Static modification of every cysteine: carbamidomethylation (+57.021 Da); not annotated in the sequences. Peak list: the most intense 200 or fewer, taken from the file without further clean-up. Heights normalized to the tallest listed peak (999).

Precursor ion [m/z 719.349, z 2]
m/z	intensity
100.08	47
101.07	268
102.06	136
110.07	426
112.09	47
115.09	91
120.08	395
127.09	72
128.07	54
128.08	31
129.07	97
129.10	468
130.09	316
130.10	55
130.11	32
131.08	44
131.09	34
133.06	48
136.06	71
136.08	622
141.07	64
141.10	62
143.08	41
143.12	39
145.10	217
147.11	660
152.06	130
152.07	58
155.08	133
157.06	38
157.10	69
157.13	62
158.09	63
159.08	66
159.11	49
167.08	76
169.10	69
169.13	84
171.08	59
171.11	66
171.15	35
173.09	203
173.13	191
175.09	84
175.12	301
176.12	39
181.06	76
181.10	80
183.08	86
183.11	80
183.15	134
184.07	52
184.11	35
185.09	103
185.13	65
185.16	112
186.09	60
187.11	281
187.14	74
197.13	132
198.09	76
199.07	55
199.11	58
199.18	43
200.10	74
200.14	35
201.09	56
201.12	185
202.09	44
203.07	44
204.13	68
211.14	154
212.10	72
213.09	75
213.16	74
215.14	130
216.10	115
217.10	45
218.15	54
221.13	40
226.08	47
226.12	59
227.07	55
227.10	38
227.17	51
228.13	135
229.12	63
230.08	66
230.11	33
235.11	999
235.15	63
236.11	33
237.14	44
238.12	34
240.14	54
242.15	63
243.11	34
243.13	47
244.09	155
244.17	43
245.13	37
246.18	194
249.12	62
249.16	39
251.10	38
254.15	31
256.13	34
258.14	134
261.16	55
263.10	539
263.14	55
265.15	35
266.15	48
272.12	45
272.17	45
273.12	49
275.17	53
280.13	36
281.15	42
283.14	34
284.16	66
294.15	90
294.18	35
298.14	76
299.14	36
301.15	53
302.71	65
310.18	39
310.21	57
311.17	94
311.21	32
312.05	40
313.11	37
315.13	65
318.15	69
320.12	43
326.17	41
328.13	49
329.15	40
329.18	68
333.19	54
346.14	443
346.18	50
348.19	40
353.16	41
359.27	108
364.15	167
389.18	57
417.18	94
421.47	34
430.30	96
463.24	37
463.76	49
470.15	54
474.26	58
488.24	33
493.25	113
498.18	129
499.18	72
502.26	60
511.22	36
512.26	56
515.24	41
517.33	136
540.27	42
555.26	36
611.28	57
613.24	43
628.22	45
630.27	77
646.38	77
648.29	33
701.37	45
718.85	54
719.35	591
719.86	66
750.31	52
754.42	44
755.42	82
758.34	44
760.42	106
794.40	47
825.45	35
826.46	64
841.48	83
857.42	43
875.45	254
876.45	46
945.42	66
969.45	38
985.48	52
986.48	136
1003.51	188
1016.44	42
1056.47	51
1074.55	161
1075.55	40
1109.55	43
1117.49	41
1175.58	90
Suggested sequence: DFTAQDNESALVK 99%
Calculated mass: 1436.6783 Da
Share of listed intensity explained: 37%
Bonds covered: 11 of 12
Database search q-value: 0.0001
Protein match: ATP-dependent zinc metalloprotease YME1 homolog (ymel-1, P54813)
Location: 612-624
Protein's organism: Caenorhabditis elegans
Residues whose order the peaks leave open: D1-F2
Peak annotations: 101.07 -> imm(Q), 102.06 -> imm(E), 120.08 -> imm(F), 129.10 -> y1-H2O, 130.09 -> y1-NH3, 130.11 -> y1-H2O 13C, 147.11 -> y1, 235.11 -> a2, 236.11 -> a2 13C, 246.18 -> y2, 263.10 -> b2, 301.15 -> TAQ internal, 315.13 -> AQD internal, 346.14 -> b3-H2O, 359.27 -> y3, 364.15 -> b3, 417.18 -> b4-H2O, 430.30 -> y4, 493.25 -> y9-H2O++, 502.26 -> y9++, 517.33 -> y5, 646.38 -> y6, 719.35 -> precursor++, 760.42 -> y7, 875.45 -> y8, 876.45 -> y8 13C, 985.48 -> y9-H2O, 986.48 -> y9-NH3, 1003.51 -> y9, 1074.55 -> y10, 1075.55 -> y10 13C, 1175.58 -> y11

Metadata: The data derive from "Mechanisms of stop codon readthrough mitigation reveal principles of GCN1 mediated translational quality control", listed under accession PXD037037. Species in the dataset: Caenorhabditis elegans and Homo sapiens. Peptides were produced with trypsin as the protease. How were the spectra acquired? On Q Exactive HF, using HCD.